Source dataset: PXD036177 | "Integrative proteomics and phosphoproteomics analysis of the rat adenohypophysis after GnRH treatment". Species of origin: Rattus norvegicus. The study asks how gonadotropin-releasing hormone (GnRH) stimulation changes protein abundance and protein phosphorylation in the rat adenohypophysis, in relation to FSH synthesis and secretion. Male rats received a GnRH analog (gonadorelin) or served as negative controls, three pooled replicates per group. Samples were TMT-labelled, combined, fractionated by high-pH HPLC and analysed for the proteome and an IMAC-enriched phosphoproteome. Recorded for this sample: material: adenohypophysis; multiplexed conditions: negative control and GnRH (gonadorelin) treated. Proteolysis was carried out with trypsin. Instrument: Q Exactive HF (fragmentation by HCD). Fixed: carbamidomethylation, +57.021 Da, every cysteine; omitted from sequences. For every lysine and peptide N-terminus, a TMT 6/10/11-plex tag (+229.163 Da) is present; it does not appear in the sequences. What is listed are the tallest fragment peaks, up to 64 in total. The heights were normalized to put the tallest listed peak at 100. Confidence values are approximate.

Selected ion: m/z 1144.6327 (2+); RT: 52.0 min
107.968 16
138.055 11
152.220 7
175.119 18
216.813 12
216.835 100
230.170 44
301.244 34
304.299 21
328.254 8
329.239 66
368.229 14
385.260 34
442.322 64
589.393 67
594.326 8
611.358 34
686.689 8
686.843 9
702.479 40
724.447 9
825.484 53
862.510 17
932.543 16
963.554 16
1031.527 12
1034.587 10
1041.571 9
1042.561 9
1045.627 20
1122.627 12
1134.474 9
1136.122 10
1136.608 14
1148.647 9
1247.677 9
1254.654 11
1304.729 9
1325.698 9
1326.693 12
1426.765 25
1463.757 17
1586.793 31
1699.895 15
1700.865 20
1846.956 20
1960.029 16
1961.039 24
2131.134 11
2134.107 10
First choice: VLFICTANVTDTIPEPLR
Probability: 0.99
Not ruled out: none
Theoretical neutral mass: 2287.2449 Da
Mass error: +2.6 ppm
Cleavages seen: 14 of 17
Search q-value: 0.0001
Measured neutral mass: 2287.251 Da
Matched peaks: {"y1": 175.12, "whole tag": 230.17, "a1": 301.24, "b1": 329.24, "y3-NH3": 368.23, "y3": 385.26, "b2": 442.32, "b3": 589.39, "y5-NH3": 594.33, "y5": 611.36, "b4": 702.48, "y6": 724.45, "y7": 825.48, "b5": 862.51, "b6": 963.55, "b7": 1034.59, "y9": 1041.57, "y10-H2O": 1122.63, "parent-NH3^2+": 1136.12, "b8": 1148.65, "b9": 1247.68, "y11": 1254.65, "y12": 1325.70, "y12 isotope": 1326.69, "y13": 1426.77, "b11": 1463.76, "y14": 1586.79, "y15": 1699.90, "y16": 1846.96, "y17": 1960.03, "y17 isotope": 1961.04}